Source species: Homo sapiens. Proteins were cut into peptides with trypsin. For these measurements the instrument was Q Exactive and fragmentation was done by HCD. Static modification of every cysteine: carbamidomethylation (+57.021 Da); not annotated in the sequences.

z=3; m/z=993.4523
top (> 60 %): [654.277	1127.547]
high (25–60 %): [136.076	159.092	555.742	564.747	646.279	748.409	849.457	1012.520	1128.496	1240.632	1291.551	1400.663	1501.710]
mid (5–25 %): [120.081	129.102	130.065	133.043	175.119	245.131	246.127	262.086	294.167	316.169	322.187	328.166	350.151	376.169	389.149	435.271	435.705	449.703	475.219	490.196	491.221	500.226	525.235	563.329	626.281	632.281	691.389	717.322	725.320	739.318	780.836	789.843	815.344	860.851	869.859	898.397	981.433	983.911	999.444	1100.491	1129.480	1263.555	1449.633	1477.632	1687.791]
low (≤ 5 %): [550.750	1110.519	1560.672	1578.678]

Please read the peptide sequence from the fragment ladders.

Neutral mass 2977.335 Da (precursor m/z 993.4523, 3+).

The y ladder begins at 19.018 (water plus a proton) and is read from the C-terminus:
y1 175.119: +156.101 = R
y2 322.187: +147.068 = F
y3 435.271: +113.084 = L/I
y4 563.329: +128.058 = Q
y5 691.389: +128.060 = Q
y6 748.409: +57.020 = G
y7 849.457: +101.048 = T
y8 1012.520: +163.063 = Y
y9 1127.547: +115.027 = D
y10 1240.632: +113.085 = L/I
y11 1400.663: +160.031 = C(+57.02)
y12 1501.710: +101.047 = T
y13 1687.791: +186.081 = W
Step from the final y ion to the whole peptide (MH+): 1290.55 = residues left unassigned

Start at 1.007 (a proton) and follow the b series from the N-terminus:
b2 294.167: +293.160 = possibly H + R (order not shown)
b4 525.235: +231.068 = possibly A + C(+57.02) (order not shown)
b5 654.277: +129.042 = E
b7 898.397: +244.120 = possibly F + P, or L/I + M (order not shown)
b8 999.444: +101.047 = T
b9 1128.496: +129.052 = E
b10 1291.551: +163.055 = Y
b11 1477.632: +186.081 = W
b12 1578.678: +101.046 = T

So far the sequence reads <gap 293.160><gap 231.068>E<gap 244.120>TEYWTCLDYTGQQLFR, with masses in place of the unread parts. Each L may be isoleucine.

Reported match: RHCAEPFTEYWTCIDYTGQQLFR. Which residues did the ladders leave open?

293.160: RH, 293.160 by calculation
231.068: C(+57.02)A, 231.068 by calculation
244.120: PF, 244.121 by calculation
The peptide's calculated mass is 2977.328 Da.

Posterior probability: 99%
Ion assignments: {"y1": 175.119, "y2": 322.187, "y3": 435.271, "y4": 563.329, "y5": 691.389, "y6": 748.409, "y7": 849.457, "y8": 1012.520, "y9": 1127.547, "y10": 1240.632, "y11": 1400.663, "y12": 1501.710, "y13": 1687.791, "b2": 294.167, "b4": 525.235, "b5": 654.277, "b6²⁺": 376.169, "b7": 898.397, "b7²⁺": 449.703, "b8": 999.444, "b8²⁺": 500.226, "b9": 1128.496, "b9²⁺": 564.747, "b10": 1291.551, "b10²⁺": 646.279, "b11": 1477.632, "b11²⁺": 739.318, "b12": 1578.678, "b12²⁺": 789.843, "b13²⁺": 869.859, "b15²⁺": 983.911, "y9-NH3": 1110.519, "b8-H2O": 981.433, "b8-H2O²⁺": 491.221, "b9-H2O²⁺": 555.742, "b12-H2O": 1560.672, "b12-H2O²⁺": 780.836, "b13-H2O²⁺": 860.851, "a5": 626.281, "a9": 1100.491, "a10": 1263.555, "a11": 1449.633, "int PF": 245.131, "int TC": 262.086, "int YW": 350.151, "int CID": 389.149, "int EPFT": 475.219, "int TCID": 490.196, "immonium F": 120.081, "immonium C(cam)": 133.043, "immonium Y": 136.076, "immonium W": 159.092}